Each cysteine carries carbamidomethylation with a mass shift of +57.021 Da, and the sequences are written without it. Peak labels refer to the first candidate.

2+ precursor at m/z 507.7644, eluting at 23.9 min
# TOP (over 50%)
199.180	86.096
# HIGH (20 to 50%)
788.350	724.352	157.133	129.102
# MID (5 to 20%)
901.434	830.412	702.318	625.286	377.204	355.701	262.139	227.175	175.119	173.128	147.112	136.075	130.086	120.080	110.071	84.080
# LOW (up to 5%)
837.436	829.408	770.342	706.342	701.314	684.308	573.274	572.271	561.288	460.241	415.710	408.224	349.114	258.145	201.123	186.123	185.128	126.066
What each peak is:
mz,ion
147.112,y1 +K
377.204,y3 +TE
625.286,y5 +TM[Oxidation]
788.350,y6 +Y
901.434,y7 +I
227.175,b2 +II
129.102,y1-18
130.086,y1-17
258.145,y2-18
460.241,y4-64
561.288,y5-64
724.352,y6-64
770.342,y6-18
837.436,y7-64
199.180,a2
84.080,Imm-K-17
86.096,Imm-L/I
136.075,Imm-Y
Top hit: IIYTM[Oxidation]TEK (confidence 99%)
Modifications: oxidation on M5
Explained intensity: 73%
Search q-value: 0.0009

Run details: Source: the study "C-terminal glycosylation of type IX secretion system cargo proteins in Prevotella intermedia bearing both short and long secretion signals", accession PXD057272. The sample was obtained from Prevotella intermedia ATCC 25611 = DSM 20706. Conditions of this sample: strain: ATCC 25611; medium: brain-heart infusion and tryptic soy broth with hemin, vitamin K and cysteine; time: 24 h growth. Protein cleavage by trypsin. Spectra from Orbitrap Fusion Lumos.